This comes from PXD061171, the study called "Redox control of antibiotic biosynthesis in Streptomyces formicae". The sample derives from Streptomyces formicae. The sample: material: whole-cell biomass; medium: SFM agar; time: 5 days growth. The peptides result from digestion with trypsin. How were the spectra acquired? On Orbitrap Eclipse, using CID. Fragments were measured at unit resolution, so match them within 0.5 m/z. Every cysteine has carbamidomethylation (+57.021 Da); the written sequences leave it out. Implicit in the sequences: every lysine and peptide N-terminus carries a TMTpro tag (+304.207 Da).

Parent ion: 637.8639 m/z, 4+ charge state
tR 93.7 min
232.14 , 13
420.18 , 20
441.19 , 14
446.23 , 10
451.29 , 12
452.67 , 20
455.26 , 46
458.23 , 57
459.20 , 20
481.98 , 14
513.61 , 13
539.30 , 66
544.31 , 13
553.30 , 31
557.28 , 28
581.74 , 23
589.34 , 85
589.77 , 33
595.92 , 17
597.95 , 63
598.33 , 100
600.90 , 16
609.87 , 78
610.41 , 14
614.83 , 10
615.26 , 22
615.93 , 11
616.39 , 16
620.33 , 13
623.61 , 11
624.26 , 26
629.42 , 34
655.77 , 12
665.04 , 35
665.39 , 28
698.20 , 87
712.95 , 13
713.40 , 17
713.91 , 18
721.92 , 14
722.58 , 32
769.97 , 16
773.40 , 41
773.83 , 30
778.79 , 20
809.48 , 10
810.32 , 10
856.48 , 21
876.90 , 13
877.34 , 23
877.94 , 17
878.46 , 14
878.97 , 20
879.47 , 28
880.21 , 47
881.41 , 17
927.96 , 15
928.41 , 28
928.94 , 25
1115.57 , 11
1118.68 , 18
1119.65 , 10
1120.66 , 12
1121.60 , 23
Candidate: LRPGGALCVITLLADHVPEGR
How sure: very likely
Other contenders: none found
PTMs: only the fixed ones
Elemental formula: C106[13C]7H191N31[15N]2O31S
Error: -0.6 ppm
Bond coverage: 10 of 20
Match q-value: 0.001
Protein match: Nudix hydrolase domain-containing protein (KY5_7331c, A0A291QKW1)
Taxon: Streptomyces formicae
Measured neutral mass: 2547.426 Da
Order not shown by the fragments: L1-A6, L7-V9, I10-T11, P18-E19, G20-R21
Ion assignments: 232.14 is y2 | 458.23 is y4 | 459.20 is y4 isotope | 557.28 is y5 | 614.83 is b9 2+ | 665.04 is b16 3+ | 712.95 is b11-H2O 2+ | 721.92 is b11 2+ | 773.40 is b19 3+ | 778.79 is b12 2+ | 809.48 is y7 | 856.48 is b6 | 880.21 is y8 | 928.41 is b15 2+